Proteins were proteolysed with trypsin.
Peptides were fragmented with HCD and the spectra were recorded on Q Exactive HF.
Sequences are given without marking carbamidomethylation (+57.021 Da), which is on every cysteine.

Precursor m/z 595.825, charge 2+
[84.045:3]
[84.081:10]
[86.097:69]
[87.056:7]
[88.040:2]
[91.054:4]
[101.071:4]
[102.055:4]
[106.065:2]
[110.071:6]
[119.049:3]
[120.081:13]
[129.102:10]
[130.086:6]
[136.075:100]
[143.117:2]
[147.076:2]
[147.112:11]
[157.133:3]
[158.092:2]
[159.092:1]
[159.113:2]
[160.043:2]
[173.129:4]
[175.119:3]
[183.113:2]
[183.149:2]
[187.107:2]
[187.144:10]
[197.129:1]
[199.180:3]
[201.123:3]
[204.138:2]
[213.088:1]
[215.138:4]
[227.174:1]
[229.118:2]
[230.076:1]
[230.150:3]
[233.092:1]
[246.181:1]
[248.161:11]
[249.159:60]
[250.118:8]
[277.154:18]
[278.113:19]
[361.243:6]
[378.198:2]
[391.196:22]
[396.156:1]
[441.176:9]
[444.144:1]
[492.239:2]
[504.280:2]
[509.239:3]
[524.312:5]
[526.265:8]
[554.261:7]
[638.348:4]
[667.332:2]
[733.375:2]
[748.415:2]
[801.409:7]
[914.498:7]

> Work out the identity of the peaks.
147.112 y1, 248.161 y2, 361.243 y3, 524.312 y4, 638.348 y5, 801.409 y6, 914.498 y7, 277.154 b2, 667.332 b5, 129.102 y1-18, 130.086 y1-17, 230.150 y2-18, 249.159 a2, 187.144 internal IT-28, 197.129 internal IT-18, 199.180 internal IL-28, 215.138 internal IT, 227.174 internal IL, 250.118 internal YN-28, 278.113 internal YN, 378.198 internal YIT, 391.196 internal LYN, 441.176 internal YNY, 504.280 internal ILYN, 554.261 internal LYNY, 84.081 imm(K-17), 86.097 imm(L/I), 87.056 imm(N), 136.075 imm(Y)

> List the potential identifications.
1. YILYNYITK (confident, 99%)

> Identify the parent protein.
ATP-dependent RNA helicase DHR1, putative (PF3D7_1302700, Q8IET8), residues 1387 to 1395.

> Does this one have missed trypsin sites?
It has none.